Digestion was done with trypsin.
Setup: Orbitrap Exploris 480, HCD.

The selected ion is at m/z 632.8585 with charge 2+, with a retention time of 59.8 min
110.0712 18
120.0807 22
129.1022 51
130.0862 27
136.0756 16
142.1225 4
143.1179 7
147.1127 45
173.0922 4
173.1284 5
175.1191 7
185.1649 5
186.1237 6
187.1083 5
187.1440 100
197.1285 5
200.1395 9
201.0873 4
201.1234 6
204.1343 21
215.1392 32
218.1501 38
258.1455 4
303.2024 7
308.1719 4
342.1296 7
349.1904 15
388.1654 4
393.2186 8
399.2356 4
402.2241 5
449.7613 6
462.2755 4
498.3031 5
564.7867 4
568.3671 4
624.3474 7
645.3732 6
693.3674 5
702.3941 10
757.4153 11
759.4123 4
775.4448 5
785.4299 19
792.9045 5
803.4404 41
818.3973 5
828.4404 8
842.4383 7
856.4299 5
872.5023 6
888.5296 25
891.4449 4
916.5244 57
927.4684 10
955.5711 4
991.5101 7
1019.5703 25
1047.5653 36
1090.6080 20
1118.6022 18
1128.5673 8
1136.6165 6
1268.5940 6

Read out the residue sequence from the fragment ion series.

For precursor m/z 632.8585 and charge 2+: neutral mass 1263.702 Da.

y ladder, read from the C-terminal end, beginning with water plus a proton (19.018):
y1 147.1127: +128.0949 = K
y2 218.1501: +71.0374 = A
y3 349.1904: +131.0403 = M
y4 462.2755: +113.0851 = L/I
What is left from the last y ion to MH+: 802.43 = a stretch of undetermined residues

Beginning at a proton (1.007), read the b ions from the N-terminus:
b? 399.2356: +398.2283 = a stretch of undetermined residues
b? 498.3031: +99.0675 = V
b? 645.3732: +147.0701 = F
b? 702.3941: +57.0209 = G
b? 803.4404: +101.0463 = T
b? 916.5244: +113.0840 = L/I
b? 1047.5653: +131.0409 = M
b? 1118.6022: +71.0369 = A
Gap from the last b ion to MH+ - H2O: 128.10 = K

Result: [gap 398.2283]VFGTLMAK, incomplete where a mass is shown. L is written for L/I.

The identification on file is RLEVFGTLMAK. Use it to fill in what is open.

Gap 398.2283 -> RLE (398.228)
Calculated mass 1263.701 Da; observed 1263.702 Da.

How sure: very strong, 99%
Explained peaks: b(8) at 916.5244, y(1)-H2O at 129.1022, y(1) at 147.1127, b(7) at 803.4404, y(2) at 218.1501, b(9) at 1047.5653, y(1)-NH3 at 130.0862, a(8) at 888.5296, a(9) at 1019.5703, immonium F at 120.0807, a(10) at 1090.6080, b(7)-H2O at 785.4299, b(10) at 1118.6022, y(3) at 349.1904, b(6) at 702.3941, y(2)-H2O at 200.1395, b(7)-H2O²⁺ at 393.2186, parent-NH3²⁺ at 624.3474, b(5) at 645.3732, b(8)-H2O²⁺ at 449.7613, y(2)-NH3 at 201.1234, b(7)²⁺ at 402.2241, b(4) at 498.3031, a(7) at 775.4448, b(3) at 399.2356, y(4) at 462.2755
Another precursor seems to contribute: TIVSGIAQHYAPEDLVGK, charge 3, m/z 633.34; its peaks: y(2) at 204.1343, b(2) at 215.1392, y(3) at 303.2024, y(8) at 828.4404, y(9) at 991.5101, y(10) at 1128.5673